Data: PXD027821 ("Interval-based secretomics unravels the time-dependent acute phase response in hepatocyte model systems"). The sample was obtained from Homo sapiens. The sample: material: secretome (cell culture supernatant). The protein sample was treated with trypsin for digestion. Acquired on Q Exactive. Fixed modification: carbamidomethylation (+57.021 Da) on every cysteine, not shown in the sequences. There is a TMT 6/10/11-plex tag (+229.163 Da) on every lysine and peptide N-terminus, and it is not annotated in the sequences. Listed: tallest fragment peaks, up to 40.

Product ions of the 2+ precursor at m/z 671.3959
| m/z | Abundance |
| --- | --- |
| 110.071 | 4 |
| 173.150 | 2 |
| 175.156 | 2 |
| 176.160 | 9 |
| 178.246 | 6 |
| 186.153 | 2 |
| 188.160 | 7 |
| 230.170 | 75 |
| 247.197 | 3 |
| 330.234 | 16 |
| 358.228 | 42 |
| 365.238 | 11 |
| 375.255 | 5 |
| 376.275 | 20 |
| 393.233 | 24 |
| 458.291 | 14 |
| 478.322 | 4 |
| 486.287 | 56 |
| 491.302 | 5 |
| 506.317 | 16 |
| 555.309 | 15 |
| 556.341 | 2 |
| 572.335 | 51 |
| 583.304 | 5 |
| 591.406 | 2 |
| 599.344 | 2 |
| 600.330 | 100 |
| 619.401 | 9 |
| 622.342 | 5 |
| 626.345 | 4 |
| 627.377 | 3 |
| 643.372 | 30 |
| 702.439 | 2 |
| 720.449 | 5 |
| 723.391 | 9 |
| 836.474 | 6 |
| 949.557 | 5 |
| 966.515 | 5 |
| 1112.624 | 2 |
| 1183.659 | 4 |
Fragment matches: y1 +K = 376.275, y2 +D = 491.302, y3 +M = 622.342, y4 +T = 723.391, y5 +L = 836.474, y6 +L = 949.557, b1 +Y = 393.233, b2 +L = 506.317, b3 +L = 619.401, b4 +T = 720.449, b6 +MD = 966.515, b4-H2O = 702.439, a1 = 365.238, a2 = 478.322, a3 = 591.406, cleaved tag = 230.170
Candidates:
#1 YLLTMDK, firm, 99%
Modifications: only the fixed ones
Error: -0.5 ppm
Intensity explained: 35%
Backbone bonds with an ion: 6 of 6
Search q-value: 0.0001
Organism: Homo sapiens
Neutral mass: 1340.777 Da